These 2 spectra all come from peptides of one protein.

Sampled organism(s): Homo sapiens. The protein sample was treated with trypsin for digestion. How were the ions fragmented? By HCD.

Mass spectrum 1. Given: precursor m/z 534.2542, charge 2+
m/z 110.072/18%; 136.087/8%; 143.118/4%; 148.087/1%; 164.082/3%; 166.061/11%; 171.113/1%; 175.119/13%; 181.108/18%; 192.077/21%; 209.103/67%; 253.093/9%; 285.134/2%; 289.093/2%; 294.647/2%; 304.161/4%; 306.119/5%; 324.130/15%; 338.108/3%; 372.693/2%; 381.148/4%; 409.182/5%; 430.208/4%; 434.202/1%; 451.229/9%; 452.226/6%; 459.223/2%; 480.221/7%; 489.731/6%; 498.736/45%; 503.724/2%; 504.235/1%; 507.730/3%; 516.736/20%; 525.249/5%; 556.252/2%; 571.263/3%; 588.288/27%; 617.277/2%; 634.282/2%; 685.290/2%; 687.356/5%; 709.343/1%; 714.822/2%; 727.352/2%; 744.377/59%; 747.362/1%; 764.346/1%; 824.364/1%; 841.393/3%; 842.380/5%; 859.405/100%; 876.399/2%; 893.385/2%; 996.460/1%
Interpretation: AHDGVHFER - 0.99
Fragment matches: y1 +R 175.12; y2 +E 304.16; y3 +F 451.23; y4 +H 588.29; y4++ 294.65; y5 +V 687.36; y6 +G 744.38; y6++ 372.69; y7 +D 859.41; y7++ 430.21; y8 +H 996.46; y8++ 498.74; b2 +AH 209.10; b3 +D 324.13; b4 +G 381.15; b5 +V 480.22; b6 +H 617.28; b7 +F 764.35; b8 +E 893.39; y3-NH3 434.20; y4-NH3 571.26; y6-NH3 727.35; y7-H2O 841.39; y7-NH3 842.38; y8-H2O++ 489.73; b3-H2O 306.12; a2 181.11; a5 452.23; prec-H2O++ 525.25; int HD 253.09; int HF 285.13; int HDGV 409.18; immonium H 110.07

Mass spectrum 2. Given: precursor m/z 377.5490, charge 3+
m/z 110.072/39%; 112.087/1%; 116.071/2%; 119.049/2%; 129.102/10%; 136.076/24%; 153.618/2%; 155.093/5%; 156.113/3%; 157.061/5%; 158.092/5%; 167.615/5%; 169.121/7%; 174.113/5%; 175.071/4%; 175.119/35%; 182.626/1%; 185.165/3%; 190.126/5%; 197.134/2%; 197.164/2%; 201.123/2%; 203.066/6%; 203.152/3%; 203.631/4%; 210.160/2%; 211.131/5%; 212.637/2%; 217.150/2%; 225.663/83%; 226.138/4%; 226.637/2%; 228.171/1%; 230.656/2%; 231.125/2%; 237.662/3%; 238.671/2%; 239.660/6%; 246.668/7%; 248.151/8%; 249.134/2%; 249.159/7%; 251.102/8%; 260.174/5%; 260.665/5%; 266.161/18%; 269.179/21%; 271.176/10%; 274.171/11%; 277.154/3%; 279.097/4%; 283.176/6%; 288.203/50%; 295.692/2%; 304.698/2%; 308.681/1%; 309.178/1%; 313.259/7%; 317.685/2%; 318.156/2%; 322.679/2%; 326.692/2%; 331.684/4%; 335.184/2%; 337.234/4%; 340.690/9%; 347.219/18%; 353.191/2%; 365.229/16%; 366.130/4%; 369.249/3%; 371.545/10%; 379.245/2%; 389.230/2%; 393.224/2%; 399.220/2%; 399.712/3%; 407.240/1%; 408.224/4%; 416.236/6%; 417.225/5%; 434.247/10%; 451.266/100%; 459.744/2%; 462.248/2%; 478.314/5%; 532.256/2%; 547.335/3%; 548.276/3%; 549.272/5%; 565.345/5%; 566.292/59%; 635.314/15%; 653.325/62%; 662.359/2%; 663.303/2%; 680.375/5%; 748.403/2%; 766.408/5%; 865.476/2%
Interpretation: HKVLSDYLR - 0.99
Fragment matches: y1 +R 175.12; y2 +L 288.20; y3 +Y 451.27; y3++ 226.14; y4 +D 566.29; y5 +S 653.33; y6 +L 766.41; y7 +V 865.48; b2 +HK 266.16; b3 +V 365.23; b4 +L 478.31; b4++ 239.66; b5 +S 565.35; b5++ 283.18; b6 +D 680.38; b6++ 340.69; y1-NH3 158.09; y2-NH3 271.18; y4-NH3 549.27; y5-H2O 635.31; y6-H2O 748.40; b2-H2O 248.15; b2-NH3 249.13; b3-H2O 347.22; b3-H2O++ 174.11; b4-H2O++ 230.66; b5-H2O 547.34; b5-H2O++ 274.17; b6-H2O 662.36; b6-H2O++ 331.68; a3 337.23; prec-H2O+++ 371.55; int SD-CO 175.07; int LS 201.12; int SD 203.07; int KV 228.17; int YL-CO 249.16; int DY-CO 251.10; int YL 277.15; int DY 279.10; int SDY 366.13; immonium H 110.07; immonium R-NH3 112.09; immonium Y 136.08

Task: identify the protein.
Phosphoethanolamine/phosphocholine phosphatase (PHOSPHO1, Q8TCT1).

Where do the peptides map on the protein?
HKVLSDYLR (178-186), AHDGVHFER (189-197).

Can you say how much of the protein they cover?
The peptides cover 18 of the 267 residues, i.e. 7%.